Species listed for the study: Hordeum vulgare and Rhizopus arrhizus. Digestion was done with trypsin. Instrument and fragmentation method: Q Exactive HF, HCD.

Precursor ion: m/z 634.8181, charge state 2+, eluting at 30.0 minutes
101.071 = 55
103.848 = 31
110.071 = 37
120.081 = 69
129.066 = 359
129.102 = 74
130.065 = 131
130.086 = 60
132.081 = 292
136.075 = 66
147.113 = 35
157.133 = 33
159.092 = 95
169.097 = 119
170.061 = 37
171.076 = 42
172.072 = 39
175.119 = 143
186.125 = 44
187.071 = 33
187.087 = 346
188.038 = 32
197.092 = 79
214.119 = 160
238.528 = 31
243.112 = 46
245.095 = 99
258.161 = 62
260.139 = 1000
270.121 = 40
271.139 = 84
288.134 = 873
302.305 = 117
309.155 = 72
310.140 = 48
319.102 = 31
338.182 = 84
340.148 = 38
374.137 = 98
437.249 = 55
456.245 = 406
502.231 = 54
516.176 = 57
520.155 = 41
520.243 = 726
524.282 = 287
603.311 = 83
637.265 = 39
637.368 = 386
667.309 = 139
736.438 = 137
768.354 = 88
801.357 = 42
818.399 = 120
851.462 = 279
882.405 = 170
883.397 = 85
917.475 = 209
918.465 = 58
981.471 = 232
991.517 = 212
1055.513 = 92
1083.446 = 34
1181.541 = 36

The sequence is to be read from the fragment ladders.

Precursor neutral mass is 1267.622 Da (m/z 634.8181, charge state 2+).

y series, C-terminal residue first, counted from water plus a proton (19.018):
y1 175.119: +156.101 = R
y2 338.182: +163.063 = Y
y3 437.249: +99.067 = V
y4 524.282: +87.033 = S
y5 637.368: +113.086 = L/I
y6 736.438: +99.070 = V
y7 851.462: +115.024 = D
y9 1055.513: +204.051 = possibly C + T, or G + M(+15.99) (order not shown)
End of the y ladder to MH+: 213.12 = possibly G + R, or N + V (order not shown)

b-ion ladder, read starting at the N-terminus, from a single proton (1.007):
b2 214.119: +213.112 = possibly G + R, or N + V (order not shown)
b3 271.139: +57.020 = G

Given the precursor mass, the b ion at 271.139 and the y ion at 851.462 break bonds that are 147.04 apart: M(+15.99)

Putting the steps together: <gap 213.112>GM[Oxidation]DVLSVYR. This is not a full sequence. Leu and Ile weigh the same, so both are written L.

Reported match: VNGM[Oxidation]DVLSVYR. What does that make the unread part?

- VN: calculated 213.111, observed 213.112
The whole peptide comes to 1267.623 Da, against 1267.622 measured.

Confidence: very high, 99%
Identified fragments: 136.08 is imm. Y, 175.12 is y(1), 186.13 is a(2), 197.09 is b(2)-NH3, 214.12 is b(2), 271.14 is b(3), 338.18 is y(2), 437.25 is y(3), 516.18 is b(5)-NH3, 524.28 is y(4), 637.37 is y(5), 736.44 is y(6), 851.46 is y(7), 981.47 is y(8)-NH3, 991.52 is y(9)-CH4SO, 1055.51 is y(9)